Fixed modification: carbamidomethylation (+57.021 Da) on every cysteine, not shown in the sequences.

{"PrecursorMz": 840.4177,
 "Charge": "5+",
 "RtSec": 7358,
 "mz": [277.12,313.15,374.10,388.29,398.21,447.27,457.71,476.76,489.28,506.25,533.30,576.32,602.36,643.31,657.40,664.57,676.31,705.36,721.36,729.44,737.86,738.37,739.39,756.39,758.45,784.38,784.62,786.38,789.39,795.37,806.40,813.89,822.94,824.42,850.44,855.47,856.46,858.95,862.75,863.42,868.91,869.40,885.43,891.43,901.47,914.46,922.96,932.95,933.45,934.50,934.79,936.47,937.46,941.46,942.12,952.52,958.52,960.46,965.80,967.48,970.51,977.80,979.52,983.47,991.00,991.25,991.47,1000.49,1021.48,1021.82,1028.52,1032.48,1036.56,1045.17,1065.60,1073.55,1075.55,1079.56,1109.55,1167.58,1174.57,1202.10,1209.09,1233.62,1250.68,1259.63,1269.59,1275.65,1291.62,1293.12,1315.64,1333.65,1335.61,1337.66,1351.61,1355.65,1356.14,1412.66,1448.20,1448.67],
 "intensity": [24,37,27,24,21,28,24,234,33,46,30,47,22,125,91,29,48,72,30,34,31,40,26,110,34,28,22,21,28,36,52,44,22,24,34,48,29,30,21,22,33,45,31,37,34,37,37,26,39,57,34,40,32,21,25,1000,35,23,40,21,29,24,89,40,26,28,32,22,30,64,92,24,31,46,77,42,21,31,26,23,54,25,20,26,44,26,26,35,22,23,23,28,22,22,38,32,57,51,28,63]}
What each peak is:
ion	m/z
y8	952.52
y8(2+)	476.76
y5	643.31
y6	756.39
y9	1065.60
PVIHEE internal	705.36
b25(3+) isotope	1021.82
y8-18	934.50
b10	1174.57
PQSPHE internal	676.31
y7	855.47
PVIHE internal	576.32
b26(3+)	1045.17
y4	506.25
y11	1250.68
b24(3+)	983.47
b15(2+) isotope	933.45
b22(3+)	891.43
y5-18(2+)	313.15
b13(2+)	795.37
b14(2+)	868.91
PFSFIE internal	721.36
b25(3+)	1021.48
y9(2+)	533.30
PVIH internal	447.27
b15(2+)	932.95
FE internal	277.12
b8(2+)	457.71
b21(2+)	1293.12
y20(2+)	1167.58
y15-17(2+)	863.42
Candidate: THPQSPHEIFHYDFKPFSFIESFENALPVIHEETK, probability 0.90
Formula: C197H277N47O56
Precursor error: +5.9 ppm
Bonds covered: 15 of 34
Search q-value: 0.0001
Organism: Ixodes scapularis
Residues whose order the peaks leave open: T1-E8, I9-F10, H11-D13, P16-E21, F23-E24, E32-K35

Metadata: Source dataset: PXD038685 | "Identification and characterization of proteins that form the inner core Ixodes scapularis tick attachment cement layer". The study's record names Ixodes scapularis and Oryctolagus cuniculus. Conditions of this sample: extract: urea protein extract, trypsin digest. The sample was digested using trypsin. The spectra were recorded on Q Exactive HF.